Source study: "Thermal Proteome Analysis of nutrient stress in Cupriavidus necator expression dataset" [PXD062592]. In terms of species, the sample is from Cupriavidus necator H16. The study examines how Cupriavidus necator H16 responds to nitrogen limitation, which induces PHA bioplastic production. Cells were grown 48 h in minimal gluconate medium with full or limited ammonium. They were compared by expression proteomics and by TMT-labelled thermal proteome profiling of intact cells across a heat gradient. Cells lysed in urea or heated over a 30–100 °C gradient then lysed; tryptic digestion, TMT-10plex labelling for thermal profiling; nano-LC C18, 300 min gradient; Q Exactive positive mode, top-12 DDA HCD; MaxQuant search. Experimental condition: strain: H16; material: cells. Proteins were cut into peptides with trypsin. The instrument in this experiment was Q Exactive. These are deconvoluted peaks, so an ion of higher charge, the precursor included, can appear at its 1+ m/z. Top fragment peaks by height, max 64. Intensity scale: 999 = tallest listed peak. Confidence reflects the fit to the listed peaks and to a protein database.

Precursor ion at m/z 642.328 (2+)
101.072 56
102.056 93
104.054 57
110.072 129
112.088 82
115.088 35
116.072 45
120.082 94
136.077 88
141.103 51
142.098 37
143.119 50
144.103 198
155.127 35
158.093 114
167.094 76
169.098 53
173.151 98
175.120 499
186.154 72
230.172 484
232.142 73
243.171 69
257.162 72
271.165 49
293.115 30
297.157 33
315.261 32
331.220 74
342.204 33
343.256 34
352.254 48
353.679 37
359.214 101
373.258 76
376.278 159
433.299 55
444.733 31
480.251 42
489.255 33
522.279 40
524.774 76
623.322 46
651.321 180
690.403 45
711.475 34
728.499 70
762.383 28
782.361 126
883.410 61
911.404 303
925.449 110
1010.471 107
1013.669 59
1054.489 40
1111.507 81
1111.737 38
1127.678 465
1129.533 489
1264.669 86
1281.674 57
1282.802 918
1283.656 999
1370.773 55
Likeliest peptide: [TMT6plex]-EYEMEVVR
Reliability: high, 99%
Modifications: a TMT 6/10/11-plex tag on the N-terminus
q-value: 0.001
From protein: Carbamoyl phosphate synthase large chain (carB2, Q0K8Y0)
Protein positions: 222-229
Measured neutral mass: 1282.641 Da
Labelled peaks:
102.06 immonium E
104.05 immonium M
112.09 immonium R-NH3
136.08 immonium Y
158.09 y1-NH3
175.12 y1
230.17 intact tag
257.16 y2-NH3
331.22 a1
359.21 b1
373.26 y3
522.28 b2
623.32 a3
651.32 b3
762.38 y6
782.36 b4
883.41 a5
911.40 b5
925.45 y7
1010.47 b6
1283.66 precursor